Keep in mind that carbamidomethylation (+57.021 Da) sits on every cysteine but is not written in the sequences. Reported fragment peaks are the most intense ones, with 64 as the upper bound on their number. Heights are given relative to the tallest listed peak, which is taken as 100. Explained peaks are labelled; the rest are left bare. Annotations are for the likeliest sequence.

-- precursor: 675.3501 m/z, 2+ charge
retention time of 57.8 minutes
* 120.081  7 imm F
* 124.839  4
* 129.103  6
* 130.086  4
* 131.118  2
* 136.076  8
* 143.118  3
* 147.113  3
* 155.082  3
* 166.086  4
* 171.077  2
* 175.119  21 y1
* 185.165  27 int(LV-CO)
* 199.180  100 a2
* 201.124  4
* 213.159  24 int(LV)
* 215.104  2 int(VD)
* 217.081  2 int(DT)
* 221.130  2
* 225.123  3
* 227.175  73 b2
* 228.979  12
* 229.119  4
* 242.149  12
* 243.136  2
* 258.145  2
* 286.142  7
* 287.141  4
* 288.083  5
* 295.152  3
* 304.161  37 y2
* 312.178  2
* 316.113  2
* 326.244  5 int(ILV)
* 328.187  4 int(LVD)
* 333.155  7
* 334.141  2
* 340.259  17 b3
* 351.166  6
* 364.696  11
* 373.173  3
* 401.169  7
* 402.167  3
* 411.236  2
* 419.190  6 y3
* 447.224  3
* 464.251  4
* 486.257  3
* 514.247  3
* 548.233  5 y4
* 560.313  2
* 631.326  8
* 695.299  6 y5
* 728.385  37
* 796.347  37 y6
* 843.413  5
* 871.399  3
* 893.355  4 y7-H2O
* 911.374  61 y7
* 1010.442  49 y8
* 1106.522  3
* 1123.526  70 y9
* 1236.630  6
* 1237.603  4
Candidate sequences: {"IILVDTFEDER": "99%"}
Mods: none; Monoisotopic mass: 1348.6874 Da; Precursor mass error: -1.3 ppm; Share of listed intensity explained: 71%; Backbone bonds with an ion: 9 of 10; Measured neutral mass: 1348.686 Da; Order not shown by the fragments: none

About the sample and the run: Experimental condition: organism: Metallosphaera javensis; material: whole cells; treatment: none (host monoculture). Proteins were cut into peptides with trypsin. These are HCD spectra acquired on Orbitrap Exploris 480.